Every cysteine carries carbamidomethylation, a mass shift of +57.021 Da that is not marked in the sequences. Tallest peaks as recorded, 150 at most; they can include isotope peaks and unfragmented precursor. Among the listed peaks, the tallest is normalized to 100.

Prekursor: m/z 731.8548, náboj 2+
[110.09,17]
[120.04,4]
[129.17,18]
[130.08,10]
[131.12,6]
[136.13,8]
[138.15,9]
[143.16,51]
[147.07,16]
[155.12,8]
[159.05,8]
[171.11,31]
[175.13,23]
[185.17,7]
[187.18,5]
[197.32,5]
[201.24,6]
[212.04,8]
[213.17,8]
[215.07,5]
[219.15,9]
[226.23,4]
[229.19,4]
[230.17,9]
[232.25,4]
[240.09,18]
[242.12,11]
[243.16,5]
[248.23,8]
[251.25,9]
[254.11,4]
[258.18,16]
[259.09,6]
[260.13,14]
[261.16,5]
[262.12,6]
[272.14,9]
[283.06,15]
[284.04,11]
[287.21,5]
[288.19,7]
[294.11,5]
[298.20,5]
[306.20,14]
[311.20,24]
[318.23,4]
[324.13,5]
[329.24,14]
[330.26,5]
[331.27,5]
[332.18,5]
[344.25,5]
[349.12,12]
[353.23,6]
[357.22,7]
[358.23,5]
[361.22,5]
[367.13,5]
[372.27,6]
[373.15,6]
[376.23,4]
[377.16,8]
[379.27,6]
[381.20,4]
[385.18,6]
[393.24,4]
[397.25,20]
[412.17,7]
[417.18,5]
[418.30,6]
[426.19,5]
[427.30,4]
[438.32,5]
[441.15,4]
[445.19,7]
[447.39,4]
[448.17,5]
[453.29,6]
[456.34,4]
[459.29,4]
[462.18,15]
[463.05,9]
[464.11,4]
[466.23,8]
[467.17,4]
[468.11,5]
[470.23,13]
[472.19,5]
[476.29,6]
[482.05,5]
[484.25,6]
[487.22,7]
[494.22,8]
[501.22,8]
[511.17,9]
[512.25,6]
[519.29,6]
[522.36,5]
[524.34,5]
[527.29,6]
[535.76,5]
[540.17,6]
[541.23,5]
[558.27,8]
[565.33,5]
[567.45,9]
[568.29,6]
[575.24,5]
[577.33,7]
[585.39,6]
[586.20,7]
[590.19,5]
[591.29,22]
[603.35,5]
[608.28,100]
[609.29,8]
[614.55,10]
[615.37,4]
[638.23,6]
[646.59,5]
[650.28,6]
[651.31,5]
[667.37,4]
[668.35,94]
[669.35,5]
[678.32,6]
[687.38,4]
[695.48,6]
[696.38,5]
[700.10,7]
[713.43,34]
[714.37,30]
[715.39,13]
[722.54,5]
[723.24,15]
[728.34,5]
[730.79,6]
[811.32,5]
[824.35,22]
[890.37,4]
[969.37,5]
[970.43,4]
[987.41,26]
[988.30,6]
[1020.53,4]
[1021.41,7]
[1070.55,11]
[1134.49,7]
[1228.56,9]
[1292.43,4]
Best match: AVSAM[+15.9949]YTDPNHLK 0.99
Mods: oxidation on M5
Elemental formula: C63H99N17O21S
Calculated monoisotopic mass: 1461.6922 Da
Mass error: +1.9 ppm
Share of listed intensity explained: 31%
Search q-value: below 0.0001
Precursor neutral mass: 1461.695 Da
Ions assigned: {"110.09": "imm. H", "143.16": "a2", "147.07": "y1", "171.11": "b2", "230.17": "a3", "240.09": "b3-H2O", "242.12": "y2-H2O", "258.18": "b3", "260.13": "y2", "311.20": "b4-H2O", "329.24": "b4", "397.25": "y3", "448.17": "a5", "511.17": "y4", "591.29": "y5-NH3", "608.28": "y5", "609.29": "y5 M+1", "824.35": "y7", "987.41": "y8", "988.30": "y8 M+1", "1134.49": "y9"}

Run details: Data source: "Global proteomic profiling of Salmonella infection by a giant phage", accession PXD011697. Biological source: Salmonella phage SPN3US. Digestion protease: trypsin. The mass spectrometer was Orbitrap Fusion Lumos. Fragments were measured at unit resolution, so match them within 0.5 m/z.